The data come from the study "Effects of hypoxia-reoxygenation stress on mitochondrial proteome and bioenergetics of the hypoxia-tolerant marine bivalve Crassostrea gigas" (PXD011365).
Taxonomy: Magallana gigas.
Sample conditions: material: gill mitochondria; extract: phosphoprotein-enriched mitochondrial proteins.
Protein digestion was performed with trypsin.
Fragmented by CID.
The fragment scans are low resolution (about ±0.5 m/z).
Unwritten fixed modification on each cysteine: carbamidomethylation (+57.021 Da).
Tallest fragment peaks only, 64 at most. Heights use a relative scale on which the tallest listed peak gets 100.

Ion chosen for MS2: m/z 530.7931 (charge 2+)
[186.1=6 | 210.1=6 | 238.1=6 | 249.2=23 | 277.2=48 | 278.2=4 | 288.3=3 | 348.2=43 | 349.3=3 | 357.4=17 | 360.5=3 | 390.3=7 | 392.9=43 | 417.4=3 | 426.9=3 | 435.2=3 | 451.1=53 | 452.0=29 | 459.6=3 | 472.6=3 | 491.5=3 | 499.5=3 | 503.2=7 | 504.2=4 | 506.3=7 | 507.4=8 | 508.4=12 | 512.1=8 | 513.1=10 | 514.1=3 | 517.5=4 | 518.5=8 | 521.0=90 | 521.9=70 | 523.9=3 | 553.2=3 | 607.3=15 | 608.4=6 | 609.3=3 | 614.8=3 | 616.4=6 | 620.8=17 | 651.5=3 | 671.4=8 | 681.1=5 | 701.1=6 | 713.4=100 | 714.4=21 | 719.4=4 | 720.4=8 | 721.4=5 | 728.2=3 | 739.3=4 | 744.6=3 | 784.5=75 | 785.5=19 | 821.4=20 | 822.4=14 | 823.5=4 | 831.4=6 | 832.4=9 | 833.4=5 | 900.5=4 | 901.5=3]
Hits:
- FEAPLLNTR, secure
Modifications: none; Error: +0.3 ppm; Explained intensity: 44%; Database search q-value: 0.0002; Measured neutral mass: 1059.572 Da; Residues the ladder does not order: F1-E2, T8-R9
Peak identities:
- a2, 249.2
- b2, 277.2
- b3, 348.2
- y6(2+), 357.4
- y3, 390.3
- y7(2+), 392.9
- y5, 616.4
- b6, 671.4
- y6, 713.4
- y6 M+1, 714.4
- y7, 784.5
- b7, 785.5